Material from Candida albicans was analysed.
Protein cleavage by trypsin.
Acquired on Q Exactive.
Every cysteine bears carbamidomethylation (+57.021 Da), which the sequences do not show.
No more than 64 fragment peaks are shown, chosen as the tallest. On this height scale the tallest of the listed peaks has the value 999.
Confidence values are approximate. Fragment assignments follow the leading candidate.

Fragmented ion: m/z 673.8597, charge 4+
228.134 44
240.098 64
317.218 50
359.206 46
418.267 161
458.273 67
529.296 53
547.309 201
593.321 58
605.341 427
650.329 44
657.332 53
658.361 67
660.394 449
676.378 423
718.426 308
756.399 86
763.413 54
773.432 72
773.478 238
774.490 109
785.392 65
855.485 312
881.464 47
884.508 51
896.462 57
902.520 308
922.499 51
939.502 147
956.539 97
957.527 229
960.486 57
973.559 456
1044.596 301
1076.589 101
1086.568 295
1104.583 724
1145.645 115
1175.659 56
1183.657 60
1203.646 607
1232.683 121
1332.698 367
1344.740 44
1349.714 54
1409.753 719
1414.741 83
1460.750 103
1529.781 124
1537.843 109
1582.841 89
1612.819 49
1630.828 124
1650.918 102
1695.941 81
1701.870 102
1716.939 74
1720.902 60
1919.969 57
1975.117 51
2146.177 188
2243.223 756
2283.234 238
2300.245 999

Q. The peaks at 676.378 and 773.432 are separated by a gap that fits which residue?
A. The observed gap, 97.054, agrees with the residue mass of proline (P), 97.053.

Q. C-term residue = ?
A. Lysine [K].

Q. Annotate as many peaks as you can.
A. {"b10": 1104.583, "b11": 1203.646, "y9": 973.559, "y6": 660.394, "b6": 676.378, "b12": 1332.698, "y8": 902.520, "y10": 1044.596, "b10-18": 1086.568, "y7": 773.478, "b9": 957.527, "y5": 547.309, "y4": 418.267, "b9-18": 939.502, "b14-18": 1529.781, "b15-18": 1630.828, "y12": 1232.683, "y11": 1145.645, "b13": 1460.750, "b16-18": 1701.870, "a10": 1076.589, "y9-17": 956.539, "b7-17": 756.399, "b7": 773.432, "b6-18": 658.361, "b11-18(2+)": 593.321, "b18(2+)": 960.486, "b18": 1919.969, "a11": 1175.659, "y5-18": 529.296, "y8-18": 884.508, "y3": 317.218}

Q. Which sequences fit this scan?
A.
* KPIHAEPPSFVEQSTAAEILETGIK [confident, 98%]

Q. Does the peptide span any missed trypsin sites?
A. No missed cleavages.

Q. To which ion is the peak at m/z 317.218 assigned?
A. The peak at m/z 317.218 is y3: the last 3 residues (GIK), charge 1+.

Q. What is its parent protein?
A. ATP synthase subunit beta (ATP2, A0A1D8PKZ9), residues 141 to 165.